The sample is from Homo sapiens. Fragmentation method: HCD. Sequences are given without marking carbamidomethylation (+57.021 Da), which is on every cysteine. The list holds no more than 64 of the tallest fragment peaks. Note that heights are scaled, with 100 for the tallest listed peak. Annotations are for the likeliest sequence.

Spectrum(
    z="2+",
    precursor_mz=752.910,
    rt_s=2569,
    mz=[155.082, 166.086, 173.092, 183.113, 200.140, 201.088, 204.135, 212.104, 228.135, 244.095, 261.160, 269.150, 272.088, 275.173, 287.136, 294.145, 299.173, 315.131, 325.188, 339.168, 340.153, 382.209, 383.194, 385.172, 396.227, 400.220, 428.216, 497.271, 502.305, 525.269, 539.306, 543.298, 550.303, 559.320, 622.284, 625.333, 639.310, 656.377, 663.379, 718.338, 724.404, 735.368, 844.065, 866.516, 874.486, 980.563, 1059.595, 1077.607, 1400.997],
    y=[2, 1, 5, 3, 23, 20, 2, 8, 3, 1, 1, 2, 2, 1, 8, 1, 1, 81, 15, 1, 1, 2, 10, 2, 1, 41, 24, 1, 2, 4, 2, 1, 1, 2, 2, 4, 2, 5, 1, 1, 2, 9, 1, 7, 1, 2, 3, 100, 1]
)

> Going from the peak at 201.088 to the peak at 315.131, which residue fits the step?
The separation is 114.043, consistent with asparagine (N) at residue mass 114.043.

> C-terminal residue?
K (lysine).

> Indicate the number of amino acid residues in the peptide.
16 residues long.

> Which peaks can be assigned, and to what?
155.08 = int(PG), 173.09 = a(2), 200.14 = int(NI-CO), 201.09 = b(2), 204.14 = y(2), 212.10 = int(PN), 228.14 = int(NI), 244.10 = int(EN), 275.17 = y(3), 287.14 = a(3), 299.17 = int(GGLA), 315.13 = b(3), 325.19 = int(NIP), 382.21 = int(PGGGL), 400.22 = a(4), 428.22 = b(4), 497.27 = a(5), 502.31 = y(6), 525.27 = b(5), 539.31 = y(12)++, 559.32 = y(7), 622.28 = b(6)-NH3, 639.31 = b(6), 656.38 = y(8), 735.37 = b(7)-NH3, 866.52 = y(10), 980.56 = y(11), 1077.61 = y(12)

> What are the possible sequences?
AENIPNLPPGGGLAGK
ID confidence: high